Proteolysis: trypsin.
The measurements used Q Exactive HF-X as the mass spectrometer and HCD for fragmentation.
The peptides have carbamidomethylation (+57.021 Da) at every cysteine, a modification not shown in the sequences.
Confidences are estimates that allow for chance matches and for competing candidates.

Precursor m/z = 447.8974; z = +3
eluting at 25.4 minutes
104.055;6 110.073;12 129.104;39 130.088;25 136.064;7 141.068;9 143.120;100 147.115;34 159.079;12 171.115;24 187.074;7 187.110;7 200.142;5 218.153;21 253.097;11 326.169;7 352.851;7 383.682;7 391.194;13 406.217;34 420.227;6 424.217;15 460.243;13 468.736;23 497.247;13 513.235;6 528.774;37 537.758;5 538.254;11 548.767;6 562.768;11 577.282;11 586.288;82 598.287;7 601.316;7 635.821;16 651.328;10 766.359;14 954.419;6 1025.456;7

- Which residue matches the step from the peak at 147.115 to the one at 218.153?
  For a gap of 71.038, the match is alanine (A), with residue mass 71.037.

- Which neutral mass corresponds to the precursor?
  With 1.00728 as the proton mass, (m/z − 1.00728) × 3 = 1340.670 Da.

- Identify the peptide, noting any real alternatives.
  AVDHLREN(+0.98)GMAK
Chance of being right: 95%
Other candidates: none found

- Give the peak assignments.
  147.115 (y1) | 218.153 (y2) | 406.217 (y4) | 460.243 (y8++) | 528.774 (y9++) | 352.851 (y9+++) | 586.288 (y10++) | 391.194 (y10+++) | 635.821 (y11++) | 424.217 (y11+++) | 171.115 (b2) | 468.736 (b8++) | 497.247 (b9++) | 562.768 (b10++) | 598.287 (b11++) | 129.104 (y1-H2O) | 130.088 (y1-NH3) | 200.142 (y2-H2O) | 577.282 (y10-H2O++) | 143.120 (a2) | 253.097 (DH internal) | 104.055 (imm(M)) | 110.073 (imm(H))